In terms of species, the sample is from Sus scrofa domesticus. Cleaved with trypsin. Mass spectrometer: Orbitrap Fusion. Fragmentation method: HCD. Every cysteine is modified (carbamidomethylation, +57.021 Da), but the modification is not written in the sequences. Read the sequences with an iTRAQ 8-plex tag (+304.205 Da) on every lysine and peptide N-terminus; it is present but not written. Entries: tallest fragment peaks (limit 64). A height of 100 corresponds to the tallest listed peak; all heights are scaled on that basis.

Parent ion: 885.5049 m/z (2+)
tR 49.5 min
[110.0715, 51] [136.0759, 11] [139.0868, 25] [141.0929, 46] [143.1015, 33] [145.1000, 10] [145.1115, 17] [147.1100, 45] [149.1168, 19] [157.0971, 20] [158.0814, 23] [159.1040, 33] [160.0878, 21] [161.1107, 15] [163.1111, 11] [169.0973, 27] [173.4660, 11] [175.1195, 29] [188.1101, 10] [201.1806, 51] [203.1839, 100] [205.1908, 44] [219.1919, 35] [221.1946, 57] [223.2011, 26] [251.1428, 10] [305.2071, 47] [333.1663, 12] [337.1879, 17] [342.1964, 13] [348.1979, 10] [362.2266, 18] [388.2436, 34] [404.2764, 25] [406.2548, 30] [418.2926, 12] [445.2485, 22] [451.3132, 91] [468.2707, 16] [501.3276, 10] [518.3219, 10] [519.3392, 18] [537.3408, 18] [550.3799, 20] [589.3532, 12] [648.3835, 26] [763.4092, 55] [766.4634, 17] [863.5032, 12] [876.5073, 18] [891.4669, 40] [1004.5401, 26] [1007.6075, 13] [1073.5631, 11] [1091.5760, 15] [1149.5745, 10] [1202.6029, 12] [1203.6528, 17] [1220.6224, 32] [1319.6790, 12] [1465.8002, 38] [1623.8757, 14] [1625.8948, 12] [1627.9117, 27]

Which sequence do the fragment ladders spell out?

Precursor m/z 885.5049, charge 2+, neutral mass 1768.995 Da.

Beginning at water plus a proton (19.018), read the y ions from the C-terminus:
y1 451.3132: +432.2954 = K(+304.21)
y2 550.3799: +99.0667 = V
y4 766.4634: +216.0835 = a gap (could be D + T, or E + S, in either order)
y6 1007.6075: +241.1441 = a gap (could be L/I + Q, in either order)
Last y ion to whole peptide (MH+): 762.40 = an unresolved gap

b ions in order from the N-terminus, measured from a proton (1.007):
b1 406.2548: +405.2475 = T with the terminal +304.21
b2 519.3392: +113.0844 = L/I
b3 648.3835: +129.0443 = E
b4 763.4092: +115.0257 = D
b5 891.4669: +128.0577 = Q
b6 1004.5401: +113.0732 = L/I
b7 1091.5760: +87.0359 = S
b8 1220.6224: +129.0464 = E
b9 1319.6790: +99.0566 = V
From the final b ion to the full peptide (MH+, water subtracted): 432.31 = K(+304.21)

The assignment is TLEDQLSEVK, and calculation gives its mass as 1769.003 Da. Note that the steps do not separate L from I.

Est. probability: 0.99
Fragment assignments: y1 451.3132; y2 550.3799; y4 766.4634; y6 1007.6075; b1 406.2548; b2 519.3392; b3 648.3835; b4 763.4092; b5 891.4669; b6 1004.5401; b7 1091.5760; b8 1220.6224; b9 1319.6790; b2-H2O 501.3276; b7-H2O 1073.5631; b8-H2O 1202.6029; precursor-H2O^2 876.5073; whole tag 305.2071